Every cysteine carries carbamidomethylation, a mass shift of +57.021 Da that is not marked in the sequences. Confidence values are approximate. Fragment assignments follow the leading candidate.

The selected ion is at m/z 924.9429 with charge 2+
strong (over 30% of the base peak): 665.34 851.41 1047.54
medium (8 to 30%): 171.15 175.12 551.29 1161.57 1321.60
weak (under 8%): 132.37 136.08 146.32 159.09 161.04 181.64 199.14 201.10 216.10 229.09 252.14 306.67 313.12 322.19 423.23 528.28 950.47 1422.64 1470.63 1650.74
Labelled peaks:
immonium W 159.09
a2 171.15
y1 175.12
b2 199.14
internal NN-CO 201.10
internal NT 216.10
internal NN 229.09
y2 322.19
y3 423.23
b5 528.28
y4 551.29
y5 665.34
y6 851.41
y7 950.47
y8 1047.54
y9 1161.57
y10 1321.60
y11 1422.64
y13 1650.74
Potential peptides:
1. VVNNTCNPVWNQTFR: 99%
Modified residues: only the fixed ones | Molecular formula: C80H121N25O24S | Monoisotopic mass: 1847.8737 Da | Explained intensity: 93% | Bond coverage: 12 of 14 | Species: Trypanosoma brucei | Measured neutral mass: 1847.871 Da | Residues the ladder does not order: none

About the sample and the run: Material from Trypanosoma brucei was analysed. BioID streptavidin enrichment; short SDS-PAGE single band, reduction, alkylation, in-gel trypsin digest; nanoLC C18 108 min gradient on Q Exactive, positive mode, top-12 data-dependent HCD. The sample: material: cells; time: bloodstream form. The digest was prepared with trypsin. Mass spectrometer used: Q Exactive. These are deconvoluted peaks, so an ion of higher charge, the precursor included, can appear at its 1+ m/z.